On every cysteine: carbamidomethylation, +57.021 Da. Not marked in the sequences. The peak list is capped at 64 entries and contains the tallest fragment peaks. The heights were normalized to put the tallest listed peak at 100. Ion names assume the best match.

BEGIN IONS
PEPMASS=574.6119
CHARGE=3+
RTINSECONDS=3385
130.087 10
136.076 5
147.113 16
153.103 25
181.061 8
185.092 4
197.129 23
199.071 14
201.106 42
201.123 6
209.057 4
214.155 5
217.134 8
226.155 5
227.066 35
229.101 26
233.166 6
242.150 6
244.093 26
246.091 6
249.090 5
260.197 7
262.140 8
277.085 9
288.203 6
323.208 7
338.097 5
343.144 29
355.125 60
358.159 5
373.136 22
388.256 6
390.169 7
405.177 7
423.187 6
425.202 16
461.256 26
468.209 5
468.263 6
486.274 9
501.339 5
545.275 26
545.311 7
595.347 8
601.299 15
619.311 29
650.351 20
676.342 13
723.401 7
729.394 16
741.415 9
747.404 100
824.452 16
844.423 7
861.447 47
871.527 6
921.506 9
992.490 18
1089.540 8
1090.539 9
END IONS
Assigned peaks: 147.113 [y1] | 262.140 [y2] | 425.202 [y3] | 650.351 [y5] | 747.404 [y6] | 861.447 [y7] | 992.490 [y8] | 1089.540 [y9] | 545.275 [y9^2] | 373.136 [b3] | 130.087 [y1-NH3] | 729.394 [y6-H2O] | 844.423 [y7-NH3] | 227.066 [b2-H2O] | 355.125 [b3-H2O] | 468.209 [b4-H2O] | 201.106 [int. PM-CO] | 214.155 [int. QI-CO] | 226.155 [int. PK] | 229.101 [int. PM] | 242.150 [int. QI] | 244.093 [int. DQ] | 246.091 [int. MN] | 323.208 [int. PPK] | 343.144 [int. PMN] | 486.274 [int. QIFP] | 601.299 [int. PPKYD] | 136.076 [Y immonium] | 1090.539 [y9 iso1]
Candidate: EDQIFPMNPPKYDK
Assignment confidence: 99%
Error: +0.5 ppm
Intensity explained: 67%
Backbone bonds with an ion: 9 of 13
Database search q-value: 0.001
From protein: Myosin-2 (Myh2, G3UW82)
Position in protein: 74-87
Protein's organism: Mus musculus

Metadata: Organism(s): Mus musculus. The sample: material: soleus muscle fiber sarcoplasm, laser-microdissected; extract: tryptic digest. Peptides were generated by digestion with trypsin. The mass spectrometer used for acquisition was Q Exactive.